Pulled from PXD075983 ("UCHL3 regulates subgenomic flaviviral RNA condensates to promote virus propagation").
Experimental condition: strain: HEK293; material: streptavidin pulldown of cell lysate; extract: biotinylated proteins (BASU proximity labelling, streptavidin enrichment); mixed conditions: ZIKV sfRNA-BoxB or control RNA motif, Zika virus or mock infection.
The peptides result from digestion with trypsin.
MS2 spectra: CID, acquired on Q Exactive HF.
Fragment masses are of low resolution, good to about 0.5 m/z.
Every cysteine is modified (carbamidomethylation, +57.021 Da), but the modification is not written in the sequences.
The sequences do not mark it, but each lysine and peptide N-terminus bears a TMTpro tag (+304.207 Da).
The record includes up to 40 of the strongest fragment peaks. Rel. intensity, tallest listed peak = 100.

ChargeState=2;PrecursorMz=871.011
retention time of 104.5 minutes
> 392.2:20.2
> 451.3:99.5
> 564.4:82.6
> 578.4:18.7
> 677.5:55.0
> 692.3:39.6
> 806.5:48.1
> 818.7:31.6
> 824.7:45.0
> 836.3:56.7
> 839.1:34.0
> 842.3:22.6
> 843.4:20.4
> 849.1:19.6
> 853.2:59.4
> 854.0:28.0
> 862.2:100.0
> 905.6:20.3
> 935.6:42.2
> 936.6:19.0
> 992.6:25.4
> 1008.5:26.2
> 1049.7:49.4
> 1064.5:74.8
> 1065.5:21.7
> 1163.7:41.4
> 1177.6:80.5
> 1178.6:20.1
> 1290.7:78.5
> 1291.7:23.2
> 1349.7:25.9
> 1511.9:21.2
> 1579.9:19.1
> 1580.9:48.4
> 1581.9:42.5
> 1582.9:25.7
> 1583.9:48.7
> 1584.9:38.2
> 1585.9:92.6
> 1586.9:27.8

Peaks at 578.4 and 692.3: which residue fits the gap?
A residue mass of 114.0, that of asparagine (N), matches the observed gap of 113.9.

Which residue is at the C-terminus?
That is lysine (K).

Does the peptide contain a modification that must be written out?
No modification to report.

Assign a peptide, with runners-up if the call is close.
SWNGSVEILK, probability 99%

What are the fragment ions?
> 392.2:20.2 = b1
> 451.3:99.5 = y1
> 564.4:82.6 = y2
> 578.4:18.7 = b2
> 677.5:55.0 = y3
> 692.3:39.6 = b3
> 806.5:48.1 = y4
> 818.7:31.6 = ?
> 824.7:45.0 = ?
> 836.3:56.7 = b5
> 839.1:34.0 = ?
> 842.3:22.6 = ?
> 843.4:20.4 = ?
> 849.1:19.6 = ?
> 853.2:59.4 = ?
> 854.0:28.0 = ?
> 862.2:100.0 = parent-18^2
> 905.6:20.3 = y5
> 935.6:42.2 = b6
> 936.6:19.0 = b6 13C
> 992.6:25.4 = y6
> 1008.5:26.2 = ?
> 1049.7:49.4 = y7
> 1064.5:74.8 = b7
> 1065.5:21.7 = b7 13C
> 1163.7:41.4 = y8
> 1177.6:80.5 = b8
> 1178.6:20.1 = b8 13C
> 1290.7:78.5 = b9
> 1291.7:23.2 = b9 13C
> 1349.7:25.9 = y9
> 1511.9:21.2 = ?
> 1579.9:19.1 = ?
> 1580.9:48.4 = ?
> 1581.9:42.5 = ?
> 1582.9:25.7 = ?
> 1583.9:48.7 = ?
> 1584.9:38.2 = ?
> 1585.9:92.6 = ?
> 1586.9:27.8 = ?